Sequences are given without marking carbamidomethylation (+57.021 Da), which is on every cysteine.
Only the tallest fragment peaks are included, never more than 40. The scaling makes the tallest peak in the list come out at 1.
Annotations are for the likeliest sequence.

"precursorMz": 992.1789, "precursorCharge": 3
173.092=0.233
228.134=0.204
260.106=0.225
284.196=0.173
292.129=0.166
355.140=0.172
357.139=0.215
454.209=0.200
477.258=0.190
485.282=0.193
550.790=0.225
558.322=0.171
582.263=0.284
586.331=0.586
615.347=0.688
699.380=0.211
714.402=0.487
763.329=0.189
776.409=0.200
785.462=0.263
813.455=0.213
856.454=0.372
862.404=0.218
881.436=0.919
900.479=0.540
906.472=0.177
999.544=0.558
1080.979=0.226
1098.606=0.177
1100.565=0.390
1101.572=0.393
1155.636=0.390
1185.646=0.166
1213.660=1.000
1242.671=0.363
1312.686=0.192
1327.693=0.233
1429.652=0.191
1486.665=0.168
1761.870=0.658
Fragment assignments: y5 = 558.32; y6 = 615.35; y7 = 714.40; y8 = 785.46; y9 = 900.48; y10 = 999.54; y11 = 1098.61; y12 = 1155.64; y13 = 1242.67; y18 = 1761.87; y18^2+ = 881.44; b2 = 292.13; b7 = 856.45; b8^2+ = 477.26; b9 = 1100.57; b9^2+ = 550.79; b10 = 1213.66; AVG internal = 228.13; PGSD internal = 357.14; b9 iso1 = 1101.57
Rank 1: YQEKPPLPFIPGSDYSGVVDAVGPNVTK
Conf.: secure
Intensity explained: 65%
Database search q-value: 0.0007
Residues whose order the peaks leave open: Y1-Q2, E3-L7, P11-Y15, P24-K28

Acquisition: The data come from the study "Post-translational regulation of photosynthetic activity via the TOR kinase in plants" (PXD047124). organism=Nicotiana benthamiana. Sample details: material: leaf; treatment: AZD-8055 (TOR inhibitor); dose: 10 µM. The peptides come from proteins digested with trypsin. Mass spectrometer Q Exactive, fragmentation HCD.